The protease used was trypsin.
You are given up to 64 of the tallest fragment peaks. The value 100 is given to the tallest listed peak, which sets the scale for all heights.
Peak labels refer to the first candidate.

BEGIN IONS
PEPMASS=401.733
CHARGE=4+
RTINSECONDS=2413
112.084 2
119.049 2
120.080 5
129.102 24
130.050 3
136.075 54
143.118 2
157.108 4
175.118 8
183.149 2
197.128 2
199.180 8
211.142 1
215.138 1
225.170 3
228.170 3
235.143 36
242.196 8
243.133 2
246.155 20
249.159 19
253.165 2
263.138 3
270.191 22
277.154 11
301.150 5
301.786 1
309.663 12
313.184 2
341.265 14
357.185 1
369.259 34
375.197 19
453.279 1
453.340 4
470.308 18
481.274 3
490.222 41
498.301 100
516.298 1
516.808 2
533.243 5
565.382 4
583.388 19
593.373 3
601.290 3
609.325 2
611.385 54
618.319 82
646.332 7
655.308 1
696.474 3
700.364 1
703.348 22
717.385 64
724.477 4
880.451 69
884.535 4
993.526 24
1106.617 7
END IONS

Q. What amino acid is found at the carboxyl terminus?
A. Residue: arginine (R).

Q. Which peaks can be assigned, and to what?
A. y1 (175.118), y2 (246.155), y3 (375.197), y4 (490.222), y5 (618.319), y5²⁺ (309.663), y6 (717.385), y7 (880.451), y8 (993.526), y9 (1106.617), b2 (270.191), b3 (369.259), b4 (498.301), b5 (611.385), y1-H2O (157.108), y3-H2O (357.185), y5-NH3 (601.290), y5-NH3²⁺ (301.150), y6-NH3 (700.364), y10-H2O²⁺ (609.325), b2-NH3 (253.165), b4-NH3 (481.274), b5-H2O (593.373), a2 (242.196), a3 (341.265), a4 (470.308), a5 (583.388), int EL-CO (215.138), int VK (228.170), int YV-CO (235.143), int EL (243.133), int LY-CO (249.159), int YV (263.138), int LY (277.154), imm. Y (136.075)

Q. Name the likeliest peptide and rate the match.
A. RLVELLYVKDEAR
Chance of being right: 0.99

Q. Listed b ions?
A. b2, b3, b4 and b5.

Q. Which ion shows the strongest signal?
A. It is b4 at m/z 498.301: the first 4 residues (RLVE), charge 1+.

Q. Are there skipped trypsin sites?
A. Yes, 2: after R1 and K9.